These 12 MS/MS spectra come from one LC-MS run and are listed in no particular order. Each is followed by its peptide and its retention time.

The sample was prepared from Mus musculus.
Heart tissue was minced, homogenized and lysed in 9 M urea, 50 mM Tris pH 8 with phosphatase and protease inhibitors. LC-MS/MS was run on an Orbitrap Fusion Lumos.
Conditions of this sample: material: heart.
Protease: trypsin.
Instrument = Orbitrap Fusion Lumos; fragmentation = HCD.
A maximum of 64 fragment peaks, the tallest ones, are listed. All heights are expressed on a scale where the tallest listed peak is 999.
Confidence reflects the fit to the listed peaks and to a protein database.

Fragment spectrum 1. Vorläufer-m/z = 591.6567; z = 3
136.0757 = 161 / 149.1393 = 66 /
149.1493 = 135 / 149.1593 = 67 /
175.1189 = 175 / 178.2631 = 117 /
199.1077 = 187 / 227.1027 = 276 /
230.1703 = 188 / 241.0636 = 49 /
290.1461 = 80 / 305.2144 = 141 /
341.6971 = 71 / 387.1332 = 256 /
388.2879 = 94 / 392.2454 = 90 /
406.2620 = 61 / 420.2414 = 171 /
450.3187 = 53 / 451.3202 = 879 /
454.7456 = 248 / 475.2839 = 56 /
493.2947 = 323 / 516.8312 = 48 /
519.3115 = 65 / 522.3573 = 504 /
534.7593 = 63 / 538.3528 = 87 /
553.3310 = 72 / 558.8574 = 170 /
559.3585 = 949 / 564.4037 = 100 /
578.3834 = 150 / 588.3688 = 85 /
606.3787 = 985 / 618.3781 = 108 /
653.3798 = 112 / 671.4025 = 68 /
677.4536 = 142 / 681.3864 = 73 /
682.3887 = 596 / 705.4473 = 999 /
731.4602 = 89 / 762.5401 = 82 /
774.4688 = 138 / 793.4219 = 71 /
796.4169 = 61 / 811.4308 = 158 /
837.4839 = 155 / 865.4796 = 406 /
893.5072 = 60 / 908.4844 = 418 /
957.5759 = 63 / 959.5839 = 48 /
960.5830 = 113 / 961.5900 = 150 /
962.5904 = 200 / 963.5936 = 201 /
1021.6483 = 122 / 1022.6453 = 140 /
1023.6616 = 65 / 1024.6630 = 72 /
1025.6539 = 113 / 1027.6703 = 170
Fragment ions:
199.1077 int(PE-CO)
227.1027 int(PE)
305.2144 tag ion
341.6971 y3²⁺
387.1332 int(C(cam)PE)
392.2454 b1
451.3202 y1
454.7456 y5²⁺
475.2839 b2-H2O
493.2947 b2
522.3573 y2
534.7593 y6²⁺
578.3834 a3
588.3688 b3-H2O
606.3787 b3
677.4536 a4
682.3887 y3
705.4473 b4
793.4219 y4-H2O
811.4308 y4
837.4839 a5
865.4796 b5
908.4844 y5
Candidate sequences:
1. (tmtpro)-STLVC(cam)PEC(cam)AK(tmtpro): 0.99
Eluted at 42.3 min

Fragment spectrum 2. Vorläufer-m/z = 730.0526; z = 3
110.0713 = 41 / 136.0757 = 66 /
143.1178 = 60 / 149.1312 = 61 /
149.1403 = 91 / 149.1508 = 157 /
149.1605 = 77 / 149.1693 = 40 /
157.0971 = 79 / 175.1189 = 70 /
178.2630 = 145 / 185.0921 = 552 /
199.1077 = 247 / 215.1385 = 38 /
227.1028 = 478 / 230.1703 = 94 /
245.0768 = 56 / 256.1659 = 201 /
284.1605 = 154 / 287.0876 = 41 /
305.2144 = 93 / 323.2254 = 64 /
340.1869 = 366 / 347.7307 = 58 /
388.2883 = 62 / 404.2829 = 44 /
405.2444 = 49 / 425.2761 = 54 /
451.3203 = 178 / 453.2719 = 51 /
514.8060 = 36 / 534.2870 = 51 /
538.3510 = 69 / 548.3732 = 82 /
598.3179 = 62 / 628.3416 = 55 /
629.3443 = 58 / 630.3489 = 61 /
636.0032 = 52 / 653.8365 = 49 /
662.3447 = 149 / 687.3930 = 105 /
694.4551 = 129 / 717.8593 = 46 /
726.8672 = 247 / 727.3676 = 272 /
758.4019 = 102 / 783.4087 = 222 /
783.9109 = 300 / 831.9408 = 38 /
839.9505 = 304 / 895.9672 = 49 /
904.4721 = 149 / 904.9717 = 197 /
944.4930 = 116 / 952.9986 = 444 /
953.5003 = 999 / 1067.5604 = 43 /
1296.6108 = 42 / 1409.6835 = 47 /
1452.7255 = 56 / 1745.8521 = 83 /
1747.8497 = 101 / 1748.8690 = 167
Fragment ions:
157.0971 a2
185.0921 b2
256.1659 a3
284.1605 b3
305.2144 tag ion
340.1869 int(PEL)
347.7307 y3²⁺
405.2444 y4²⁺
451.3203 y1
453.2719 int(PELL)
534.2870 y6²⁺
538.3510 y2
598.3179 y7²⁺
653.8365 y8-NH3²⁺
662.3447 y8²⁺
694.4551 y3
717.8593 y9-H2O²⁺
726.8672 y9²⁺
727.3676 y9²⁺ M+1
783.4087 y10²⁺
783.9109 y10²⁺ M+1
839.9505 y11²⁺
895.9672 y12-NH3²⁺
904.4721 y12²⁺
904.9717 y12²⁺ M+1
944.4930 y13-NH3²⁺
952.9986 y13²⁺
953.5003 y13²⁺ M+1
1067.5604 y6
1452.7255 y9
Candidate sequences:
1. (ac)-AAVPELLEQQEEDRSK(tmtpro): 0.99
Eluted at 67.8 min

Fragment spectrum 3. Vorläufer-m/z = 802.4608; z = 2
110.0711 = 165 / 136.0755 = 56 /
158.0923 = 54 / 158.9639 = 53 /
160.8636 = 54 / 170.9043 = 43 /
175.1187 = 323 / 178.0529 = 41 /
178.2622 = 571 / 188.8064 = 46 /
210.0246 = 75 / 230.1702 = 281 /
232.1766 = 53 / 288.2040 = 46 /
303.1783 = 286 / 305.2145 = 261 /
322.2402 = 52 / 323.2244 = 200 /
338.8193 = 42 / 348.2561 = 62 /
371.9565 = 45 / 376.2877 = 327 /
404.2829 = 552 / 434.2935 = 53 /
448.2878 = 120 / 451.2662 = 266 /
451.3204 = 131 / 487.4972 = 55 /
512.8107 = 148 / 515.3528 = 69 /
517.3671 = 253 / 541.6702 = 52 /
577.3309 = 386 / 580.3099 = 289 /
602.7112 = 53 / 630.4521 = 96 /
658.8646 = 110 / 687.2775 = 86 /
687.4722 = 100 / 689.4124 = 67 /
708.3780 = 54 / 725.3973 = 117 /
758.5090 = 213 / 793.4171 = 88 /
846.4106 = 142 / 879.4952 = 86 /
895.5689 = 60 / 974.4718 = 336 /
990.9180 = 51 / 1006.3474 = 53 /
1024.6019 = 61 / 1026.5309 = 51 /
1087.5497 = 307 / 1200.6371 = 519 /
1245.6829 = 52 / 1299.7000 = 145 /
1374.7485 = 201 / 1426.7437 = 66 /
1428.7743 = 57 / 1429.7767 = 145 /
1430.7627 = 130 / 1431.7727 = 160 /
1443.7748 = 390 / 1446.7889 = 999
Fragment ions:
110.0711 imm(H)
136.0755 imm(Y)
158.0923 y1-NH3
175.1187 y1
288.2040 y2
305.2145 tag ion
376.2877 a1
404.2829 b1
448.2878 b6²⁺
451.2662 y3
512.8107 b7²⁺
517.3671 b2
577.3309 b8²⁺
580.3099 y4
630.4521 b3
658.8646 b9²⁺
687.4722 b4
758.5090 b5
846.4106 y6
895.5689 b6
974.4718 y8
1024.6019 b7
1087.5497 y9
1200.6371 y10
Candidate sequences:
1. (tmtpro)-VILGAHEEYIR: 0.99
Eluted at 48.2 min

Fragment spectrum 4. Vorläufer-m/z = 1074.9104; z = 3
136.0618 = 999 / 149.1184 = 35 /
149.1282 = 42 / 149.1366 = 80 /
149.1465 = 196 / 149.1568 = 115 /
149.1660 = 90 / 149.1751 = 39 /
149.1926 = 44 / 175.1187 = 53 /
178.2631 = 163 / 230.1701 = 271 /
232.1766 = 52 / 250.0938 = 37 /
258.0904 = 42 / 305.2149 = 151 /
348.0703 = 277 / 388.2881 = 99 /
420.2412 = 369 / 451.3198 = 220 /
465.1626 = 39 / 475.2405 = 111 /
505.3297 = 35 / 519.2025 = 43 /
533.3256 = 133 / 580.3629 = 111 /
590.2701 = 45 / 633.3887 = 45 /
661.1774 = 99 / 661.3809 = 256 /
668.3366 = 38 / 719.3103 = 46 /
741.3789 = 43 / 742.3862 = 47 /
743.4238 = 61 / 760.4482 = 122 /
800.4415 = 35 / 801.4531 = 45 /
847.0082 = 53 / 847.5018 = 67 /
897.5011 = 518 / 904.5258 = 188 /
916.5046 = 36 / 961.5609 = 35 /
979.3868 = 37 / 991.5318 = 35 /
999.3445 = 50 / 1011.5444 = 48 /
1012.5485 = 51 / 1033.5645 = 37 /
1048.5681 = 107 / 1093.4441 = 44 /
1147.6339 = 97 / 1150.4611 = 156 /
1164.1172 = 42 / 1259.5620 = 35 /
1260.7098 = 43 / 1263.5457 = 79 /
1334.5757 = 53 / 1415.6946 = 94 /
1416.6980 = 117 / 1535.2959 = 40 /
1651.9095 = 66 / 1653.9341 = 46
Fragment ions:
305.2149 tag ion
420.2412 b1
451.3198 y1
505.3297 a2
519.2025 int(PC(cam)FN)
533.3256 b2
580.3629 y2
633.3887 a3
661.3809 b3
743.4238 y3
760.4482 b4
800.4415 y4
847.0082 b11²⁺
897.5011 y5
904.5258 b12²⁺
916.5046 b6-H2O
991.5318 b7
1011.5444 y6
1012.5485 y6 M+1
1048.5681 b8
1147.6339 b9
1260.7098 b10
1415.6946 y9
1416.6980 y9 M+1
Candidate sequences:
1. (tmtpro)-DIQVSSGGVLK(tmtpro)DPC(cam)FNPGYEK(tmtpro): 0.90
Eluted at 67.9 min

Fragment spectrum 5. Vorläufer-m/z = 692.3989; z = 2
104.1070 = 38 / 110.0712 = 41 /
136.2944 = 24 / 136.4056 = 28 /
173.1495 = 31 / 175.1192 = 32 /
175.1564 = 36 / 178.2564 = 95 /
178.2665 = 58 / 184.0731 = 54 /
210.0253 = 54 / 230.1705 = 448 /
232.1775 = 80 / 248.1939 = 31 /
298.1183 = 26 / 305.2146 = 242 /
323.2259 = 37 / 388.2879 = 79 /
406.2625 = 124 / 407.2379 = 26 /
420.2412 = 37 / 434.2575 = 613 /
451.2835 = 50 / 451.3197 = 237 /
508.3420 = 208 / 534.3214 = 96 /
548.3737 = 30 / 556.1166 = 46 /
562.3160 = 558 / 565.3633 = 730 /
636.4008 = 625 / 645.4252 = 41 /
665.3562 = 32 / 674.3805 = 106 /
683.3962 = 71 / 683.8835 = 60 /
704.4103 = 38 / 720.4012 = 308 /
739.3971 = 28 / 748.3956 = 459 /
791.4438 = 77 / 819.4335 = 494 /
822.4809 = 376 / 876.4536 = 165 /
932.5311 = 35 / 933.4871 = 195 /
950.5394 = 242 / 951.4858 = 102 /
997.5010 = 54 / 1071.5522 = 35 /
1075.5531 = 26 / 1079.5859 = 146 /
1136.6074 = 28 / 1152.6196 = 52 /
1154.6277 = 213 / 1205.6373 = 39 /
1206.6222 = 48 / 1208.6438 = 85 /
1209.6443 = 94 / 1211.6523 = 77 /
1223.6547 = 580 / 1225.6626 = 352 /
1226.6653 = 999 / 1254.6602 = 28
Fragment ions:
305.2146 tag ion
406.2625 a1
434.2575 b1
451.3197 y1
508.3420 y2
534.3214 a2
562.3160 b2
565.3633 y3
636.4008 y4
683.3962 prec-H2O²⁺
683.8835 prec-NH3²⁺
720.4012 a3
748.3956 b3
819.4335 b4
822.4809 y5
876.4536 b5
950.5394 y6
Candidate sequences:
1. (tmtpro)-EQWAGGK(tmtpro): 0.99
Eluted at 34.0 min

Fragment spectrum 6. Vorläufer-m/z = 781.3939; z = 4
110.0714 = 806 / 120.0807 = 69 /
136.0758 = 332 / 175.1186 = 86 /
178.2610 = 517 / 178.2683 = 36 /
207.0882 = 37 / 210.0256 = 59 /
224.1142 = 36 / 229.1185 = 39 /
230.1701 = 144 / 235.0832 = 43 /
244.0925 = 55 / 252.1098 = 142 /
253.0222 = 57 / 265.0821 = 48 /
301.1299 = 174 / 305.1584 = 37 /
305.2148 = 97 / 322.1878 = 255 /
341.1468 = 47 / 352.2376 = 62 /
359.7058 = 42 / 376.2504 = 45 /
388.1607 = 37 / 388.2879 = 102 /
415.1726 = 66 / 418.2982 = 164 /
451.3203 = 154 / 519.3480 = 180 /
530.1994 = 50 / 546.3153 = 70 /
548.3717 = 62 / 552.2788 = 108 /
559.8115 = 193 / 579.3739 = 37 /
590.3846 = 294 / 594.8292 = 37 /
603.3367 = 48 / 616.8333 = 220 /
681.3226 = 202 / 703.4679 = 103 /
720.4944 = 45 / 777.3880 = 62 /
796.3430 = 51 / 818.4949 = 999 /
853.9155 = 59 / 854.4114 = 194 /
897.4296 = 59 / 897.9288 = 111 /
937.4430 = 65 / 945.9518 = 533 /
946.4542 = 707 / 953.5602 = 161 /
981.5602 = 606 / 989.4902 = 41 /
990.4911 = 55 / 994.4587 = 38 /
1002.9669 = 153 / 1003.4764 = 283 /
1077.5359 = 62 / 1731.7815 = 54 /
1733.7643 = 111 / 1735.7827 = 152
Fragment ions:
110.0714 imm(H)
120.0807 imm(F)
136.0758 imm(Y)
175.1186 y1
224.1142 int(HN-CO)
229.1185 int(LD)
252.1098 int(HN)
301.1299 int(YH)
305.1584 y2-NH3
305.2148 tag ion
322.1878 y2
415.1726 int(YHN)
418.2982 b1
519.3480 b2
530.1994 int(DYHN)
552.2788 y4
559.8115 b7²⁺
590.3846 b3
616.8333 b8²⁺
681.3226 y5
703.4679 b4
796.3430 y6
818.4949 b5
853.9155 y11²⁺
897.4296 y12²⁺
897.9288 y12²⁺ M+1
937.4430 y13-NH3²⁺
945.9518 y13²⁺
946.4542 y13²⁺ M+1
953.5602 a6
981.5602 b6
994.4587 y14-NH3²⁺
1002.9669 y14²⁺
1003.4764 y14²⁺ M+1
Candidate sequences:
1. (tmtpro)-LTALDYHNPSGFNC(cam)K(tmtpro)DETEFR: 0.99
Eluted at 59.6 min

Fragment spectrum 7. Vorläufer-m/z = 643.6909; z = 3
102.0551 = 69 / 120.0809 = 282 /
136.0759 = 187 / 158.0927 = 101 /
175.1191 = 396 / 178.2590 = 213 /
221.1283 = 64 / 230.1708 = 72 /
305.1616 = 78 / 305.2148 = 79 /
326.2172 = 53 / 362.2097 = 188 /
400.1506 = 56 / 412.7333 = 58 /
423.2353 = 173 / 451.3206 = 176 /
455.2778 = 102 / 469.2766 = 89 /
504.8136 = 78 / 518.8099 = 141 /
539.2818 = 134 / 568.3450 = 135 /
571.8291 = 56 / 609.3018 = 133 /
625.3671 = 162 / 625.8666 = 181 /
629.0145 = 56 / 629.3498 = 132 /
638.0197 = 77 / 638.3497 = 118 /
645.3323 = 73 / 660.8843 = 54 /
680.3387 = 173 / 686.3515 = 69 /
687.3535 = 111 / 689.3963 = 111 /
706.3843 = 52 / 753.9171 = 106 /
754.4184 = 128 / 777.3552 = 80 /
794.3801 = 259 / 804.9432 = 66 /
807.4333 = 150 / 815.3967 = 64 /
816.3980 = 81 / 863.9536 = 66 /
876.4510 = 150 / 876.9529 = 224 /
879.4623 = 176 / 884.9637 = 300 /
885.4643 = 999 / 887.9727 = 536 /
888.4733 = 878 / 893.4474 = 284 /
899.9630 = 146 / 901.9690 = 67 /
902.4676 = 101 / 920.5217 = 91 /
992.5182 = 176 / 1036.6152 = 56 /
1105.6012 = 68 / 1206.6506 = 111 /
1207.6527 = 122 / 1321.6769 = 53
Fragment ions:
102.0551 imm(E)
120.0809 imm(F)
158.0927 y1-NH3
175.1191 y1
305.1616 y2-NH3
305.2148 tag ion
362.2097 b3²⁺
412.7333 b4²⁺
423.2353 y3
469.2766 b5²⁺
518.8099 b6²⁺
568.3450 b7²⁺
609.3018 y5
625.3671 b8²⁺
625.8666 b8²⁺ M+1
638.0197 prec-NH3³⁺
638.3497 prec-NH3³⁺ M+1
660.8843 b9²⁺
680.3387 y6
689.3963 b10²⁺
706.3843 b3-NH3
753.9171 b11²⁺
754.4184 b11²⁺ M+1
777.3552 y7-NH3
794.3801 y7
807.4333 b4-NH3
893.4474 y8
920.5217 b5-NH3
992.5182 y9
1036.6152 b6
1105.6012 y10
1206.6506 y11
1207.6527 y11 M+1
1321.6769 y12
Candidate sequences:
1. (tmtpro)-FRDTIVVNAGETFR: 0.99
Eluted at 59.3 min

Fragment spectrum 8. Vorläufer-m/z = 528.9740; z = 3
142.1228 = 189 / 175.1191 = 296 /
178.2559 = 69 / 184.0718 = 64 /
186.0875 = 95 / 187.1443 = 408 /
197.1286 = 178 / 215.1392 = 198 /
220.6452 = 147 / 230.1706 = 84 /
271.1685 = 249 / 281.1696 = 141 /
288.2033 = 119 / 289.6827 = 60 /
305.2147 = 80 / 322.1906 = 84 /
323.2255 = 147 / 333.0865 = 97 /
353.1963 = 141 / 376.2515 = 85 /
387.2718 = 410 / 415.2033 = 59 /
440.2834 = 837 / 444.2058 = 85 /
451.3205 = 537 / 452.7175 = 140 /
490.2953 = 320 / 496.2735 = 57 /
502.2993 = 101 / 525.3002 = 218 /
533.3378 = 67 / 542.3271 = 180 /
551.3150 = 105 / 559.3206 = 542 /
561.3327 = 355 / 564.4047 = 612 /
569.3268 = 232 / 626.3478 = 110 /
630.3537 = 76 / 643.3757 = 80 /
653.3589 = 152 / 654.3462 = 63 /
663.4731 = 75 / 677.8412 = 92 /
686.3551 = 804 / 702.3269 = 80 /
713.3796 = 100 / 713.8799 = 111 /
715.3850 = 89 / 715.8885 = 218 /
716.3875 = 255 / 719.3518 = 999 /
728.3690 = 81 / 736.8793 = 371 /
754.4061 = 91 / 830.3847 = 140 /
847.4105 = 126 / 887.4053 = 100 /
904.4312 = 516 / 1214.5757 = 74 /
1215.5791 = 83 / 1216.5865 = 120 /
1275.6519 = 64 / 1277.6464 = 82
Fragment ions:
305.2147 tag ion
376.2515 b1
451.3205 y1
490.2953 b2
533.3378 a3
561.3327 b3
564.4047 y2
663.4731 y3
904.4312 b6-H2O
Candidate sequences:
1. (tmtpro)-ANAC(cam)NSVIK(tmtpro): 0.99
Probably mixed in: (tmtpro)-ITYGQC(cam)GDVLR, charge 3, m/z 529.28; its peaks: y1 175.1191, y2 288.2033, y3 387.2718, y4 502.2993, y5 559.3206, y6 719.3518, y7 847.4105
Eluted at 32.2 min

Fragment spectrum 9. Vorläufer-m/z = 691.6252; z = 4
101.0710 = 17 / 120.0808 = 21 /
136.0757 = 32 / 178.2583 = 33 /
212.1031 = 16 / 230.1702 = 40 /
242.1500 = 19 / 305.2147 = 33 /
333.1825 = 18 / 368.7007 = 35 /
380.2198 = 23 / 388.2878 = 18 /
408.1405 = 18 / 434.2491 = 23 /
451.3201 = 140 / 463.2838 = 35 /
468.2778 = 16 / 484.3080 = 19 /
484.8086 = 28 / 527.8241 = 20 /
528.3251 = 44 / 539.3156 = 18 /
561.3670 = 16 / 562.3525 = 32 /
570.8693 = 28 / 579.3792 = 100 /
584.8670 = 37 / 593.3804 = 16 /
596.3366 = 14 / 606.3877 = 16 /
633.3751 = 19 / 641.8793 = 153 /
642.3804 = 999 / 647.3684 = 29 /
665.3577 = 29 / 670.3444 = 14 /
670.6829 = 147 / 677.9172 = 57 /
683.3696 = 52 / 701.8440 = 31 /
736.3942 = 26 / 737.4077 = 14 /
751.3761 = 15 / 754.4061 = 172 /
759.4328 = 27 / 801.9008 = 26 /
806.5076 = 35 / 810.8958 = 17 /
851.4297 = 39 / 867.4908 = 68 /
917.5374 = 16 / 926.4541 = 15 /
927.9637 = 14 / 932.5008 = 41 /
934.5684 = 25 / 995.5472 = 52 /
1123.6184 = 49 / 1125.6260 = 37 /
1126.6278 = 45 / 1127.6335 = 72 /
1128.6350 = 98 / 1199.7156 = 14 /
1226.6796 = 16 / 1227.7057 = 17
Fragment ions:
101.0710 imm(Q)
136.0757 imm(Y)
305.2147 tag ion
408.1405 int(YED)
451.3201 y1
468.2778 b1
539.3156 b2
561.3670 y2-H2O
562.3525 y2-NH3
579.3792 y2
596.3366 b3
665.3577 b4-H2O
683.3696 b4
736.3942 b5-H2O
754.4061 b5
806.5076 y4
867.4908 b6
917.5374 y5-NH3
934.5684 y5
995.5472 b7
Candidate sequences:
1. (tmtpro)-YAGSALQYEDVGTAVQNLQK(tmtpro): 0.99
Eluted at 74.2 min

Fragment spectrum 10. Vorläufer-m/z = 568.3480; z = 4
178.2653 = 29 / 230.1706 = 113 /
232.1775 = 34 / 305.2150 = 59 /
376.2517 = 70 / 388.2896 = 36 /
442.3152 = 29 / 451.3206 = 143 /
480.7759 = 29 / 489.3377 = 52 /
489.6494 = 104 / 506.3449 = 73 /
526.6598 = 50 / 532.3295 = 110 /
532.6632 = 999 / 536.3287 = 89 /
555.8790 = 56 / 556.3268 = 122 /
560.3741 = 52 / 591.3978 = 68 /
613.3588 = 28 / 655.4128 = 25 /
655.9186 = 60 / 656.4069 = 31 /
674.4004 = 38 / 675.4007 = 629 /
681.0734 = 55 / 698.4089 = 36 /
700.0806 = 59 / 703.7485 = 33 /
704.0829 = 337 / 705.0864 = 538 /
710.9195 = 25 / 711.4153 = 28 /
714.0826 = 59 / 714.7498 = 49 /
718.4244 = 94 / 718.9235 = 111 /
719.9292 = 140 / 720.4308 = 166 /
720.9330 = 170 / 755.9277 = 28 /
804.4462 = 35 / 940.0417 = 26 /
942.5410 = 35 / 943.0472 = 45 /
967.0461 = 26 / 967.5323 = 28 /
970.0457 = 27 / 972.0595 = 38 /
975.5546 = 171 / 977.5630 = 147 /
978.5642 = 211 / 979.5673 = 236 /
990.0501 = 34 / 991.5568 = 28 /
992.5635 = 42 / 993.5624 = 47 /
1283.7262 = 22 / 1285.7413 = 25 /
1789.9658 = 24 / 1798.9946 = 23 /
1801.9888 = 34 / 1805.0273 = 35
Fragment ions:
305.2150 tag ion
376.2517 b1
442.3152 y2²⁺
451.3206 y1
480.7759 b6²⁺
489.3377 b2
489.6494 y7³⁺
506.3449 y3²⁺
532.6632 y8³⁺
555.8790 y4²⁺
560.3741 b3
591.3978 y5²⁺
655.9186 y6²⁺
675.4007 b4
804.4462 b5
942.5410 b6-H2O
Candidate sequences:
1. (tmtpro)-ALADEREAVQK(tmtpro)K(tmtpro): 0.99
Eluted at 34.1 min

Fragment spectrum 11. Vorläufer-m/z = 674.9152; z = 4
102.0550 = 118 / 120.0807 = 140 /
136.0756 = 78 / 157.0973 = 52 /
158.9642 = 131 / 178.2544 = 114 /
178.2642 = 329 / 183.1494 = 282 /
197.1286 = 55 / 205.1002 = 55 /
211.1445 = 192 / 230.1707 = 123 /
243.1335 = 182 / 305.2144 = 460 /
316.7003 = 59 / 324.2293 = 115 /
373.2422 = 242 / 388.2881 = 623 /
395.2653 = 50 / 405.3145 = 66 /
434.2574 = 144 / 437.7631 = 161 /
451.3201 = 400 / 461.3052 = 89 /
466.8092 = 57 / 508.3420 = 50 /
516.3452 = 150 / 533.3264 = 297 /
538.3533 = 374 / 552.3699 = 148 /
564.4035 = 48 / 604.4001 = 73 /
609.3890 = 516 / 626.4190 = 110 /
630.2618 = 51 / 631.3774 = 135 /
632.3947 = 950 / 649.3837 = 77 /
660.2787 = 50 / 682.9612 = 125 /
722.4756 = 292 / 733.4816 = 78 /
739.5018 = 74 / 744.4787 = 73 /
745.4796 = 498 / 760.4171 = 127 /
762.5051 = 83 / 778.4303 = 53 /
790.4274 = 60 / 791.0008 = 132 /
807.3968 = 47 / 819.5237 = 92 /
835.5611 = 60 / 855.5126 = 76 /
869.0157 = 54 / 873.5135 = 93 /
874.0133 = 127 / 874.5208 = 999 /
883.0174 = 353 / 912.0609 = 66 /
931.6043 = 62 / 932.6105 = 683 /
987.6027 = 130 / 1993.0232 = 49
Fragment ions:
102.0550 imm(E)
183.1494 int(PL-CO)
211.1445 int(PL)
243.1335 int(IE)
305.2144 tag ion
324.2293 int(PLL)
395.2653 int(PLLA)
434.2574 b1
451.3201 y1
466.8092 y6²⁺
533.3264 b2
538.3533 y2
604.4001 a3
609.3890 y3
631.3774 int(DTK(tmtpro)-H2O)
632.3947 b3
649.3837 int(DTK(tmtpro))
682.9612 y7²⁺
722.4756 y4
733.4816 y8²⁺
745.4796 b4
778.4303 int(EDTK(tmtpro))
791.0008 y9²⁺
835.5611 y5
855.5126 y10²⁺
874.0133 b10-H2O²⁺
874.5208 b5
883.0174 b10²⁺
912.0609 y11²⁺
932.6105 y6
987.6027 b6
Candidate sequences:
1. (tmtpro)-EVVIEIEDTK(tmtpro)PLLASK(tmtpro): 0.99
Eluted at 88.1 min

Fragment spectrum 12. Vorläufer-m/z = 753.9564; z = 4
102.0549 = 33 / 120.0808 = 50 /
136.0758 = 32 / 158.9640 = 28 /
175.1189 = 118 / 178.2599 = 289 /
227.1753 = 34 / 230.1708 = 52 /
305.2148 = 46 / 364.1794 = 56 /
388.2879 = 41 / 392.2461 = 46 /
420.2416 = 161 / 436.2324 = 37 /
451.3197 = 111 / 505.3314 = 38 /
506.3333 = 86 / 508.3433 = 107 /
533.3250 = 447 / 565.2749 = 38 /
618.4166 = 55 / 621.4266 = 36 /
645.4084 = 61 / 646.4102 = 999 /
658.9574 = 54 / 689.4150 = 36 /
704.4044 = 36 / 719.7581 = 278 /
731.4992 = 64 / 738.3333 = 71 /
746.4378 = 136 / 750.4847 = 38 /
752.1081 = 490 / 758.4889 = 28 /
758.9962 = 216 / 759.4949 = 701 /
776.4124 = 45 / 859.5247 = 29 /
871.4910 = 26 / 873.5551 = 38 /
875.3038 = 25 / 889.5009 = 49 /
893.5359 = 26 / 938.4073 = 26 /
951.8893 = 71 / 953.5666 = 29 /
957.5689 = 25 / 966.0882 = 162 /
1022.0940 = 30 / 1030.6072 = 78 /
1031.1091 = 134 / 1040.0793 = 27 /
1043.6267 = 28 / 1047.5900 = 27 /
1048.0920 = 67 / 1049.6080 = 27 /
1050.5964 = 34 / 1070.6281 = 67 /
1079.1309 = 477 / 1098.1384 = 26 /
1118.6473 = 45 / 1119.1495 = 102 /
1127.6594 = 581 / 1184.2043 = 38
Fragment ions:
102.0549 imm(E)
175.1189 y1
227.1753 int(IL)
305.2148 tag ion
392.2461 a1
420.2416 b1
505.3314 a2
506.3333 y10³⁺
533.3250 b2
618.4166 a3
646.4102 b3
658.9574 y8²⁺
719.7581 y16³⁺
731.4992 a4
750.4847 y10-NH3²⁺
752.1081 y17³⁺
758.9962 y10²⁺
759.4949 b4
957.5689 y14-NH3²⁺
966.0882 y14²⁺
1022.0940 y15-NH3²⁺
1030.6072 y15²⁺
1031.1091 y15²⁺ M+1
1070.6281 y16-NH3²⁺
1079.1309 y16²⁺
1118.6473 y17-H2O²⁺
1119.1495 y17-NH3²⁺
1127.6594 y17²⁺
1184.2043 y18²⁺
Candidate sequences:
1. (tmtpro)-DILIPPEGELDAELRK(tmtpro)TLILR: 0.99
Eluted at 101.2 min